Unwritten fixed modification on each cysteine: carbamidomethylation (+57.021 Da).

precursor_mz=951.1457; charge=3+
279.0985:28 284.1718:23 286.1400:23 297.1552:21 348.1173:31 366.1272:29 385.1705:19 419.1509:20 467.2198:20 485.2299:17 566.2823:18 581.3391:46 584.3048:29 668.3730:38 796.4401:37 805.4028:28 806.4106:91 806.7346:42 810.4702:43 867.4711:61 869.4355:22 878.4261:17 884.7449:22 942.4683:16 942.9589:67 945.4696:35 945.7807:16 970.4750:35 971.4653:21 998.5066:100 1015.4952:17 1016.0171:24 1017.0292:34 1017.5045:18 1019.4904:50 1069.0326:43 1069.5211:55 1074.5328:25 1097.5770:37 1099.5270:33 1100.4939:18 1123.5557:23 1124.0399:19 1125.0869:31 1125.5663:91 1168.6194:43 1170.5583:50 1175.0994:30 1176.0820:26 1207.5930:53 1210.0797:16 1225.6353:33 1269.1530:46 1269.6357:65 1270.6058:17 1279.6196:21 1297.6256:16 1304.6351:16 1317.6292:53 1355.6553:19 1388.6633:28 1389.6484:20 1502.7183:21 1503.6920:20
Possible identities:
* AATASTVLVLQQSDFEAVMAQSPSLHK plus a sodium ion in place of a proton (+21.982 Da), site not determined (confidence 90%)
Source protein: Cyclic nucleotide-binding domain protein (MXAN_6248, Q1CYZ6)
Protein's organism: Myxococcus xanthus
Neutral mass: 2850.415 Da
Labelled peaks:
- 284.17: y2
- 297.16: b4-H2O
- 485.23: b6-H2O
- 581.34: y5
- 584.30: b7-H2O
- 668.37: y6
- 796.44: y7
- 867.47: y8
- 945.47: precursor-NH3^3+
- 998.51: y9
- 1019.49: y18^2+
- 1069.03: y19^2+
- 1097.58: y10
- 1125.57: y20^2+
- 1168.62: y11
- 1175.10: y21^2+
- 1225.64: y22^2+
- 1269.15: y23^2+

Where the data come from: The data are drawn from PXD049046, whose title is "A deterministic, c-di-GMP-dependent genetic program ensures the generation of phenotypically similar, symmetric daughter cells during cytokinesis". organism=Myxococcus xanthus. The sample: material: cells; treatment: biotin 100 µM and cephalexin 35 µg/ml; time: 4 h; medium: 1% CTT liquid medium; extract: streptavidin enrichment of biotinylated proteins, on-bead tryptic digest. Digestion protease: trypsin. Note that the data were acquired on Orbitrap Exploris 480 with HCD fragmentation.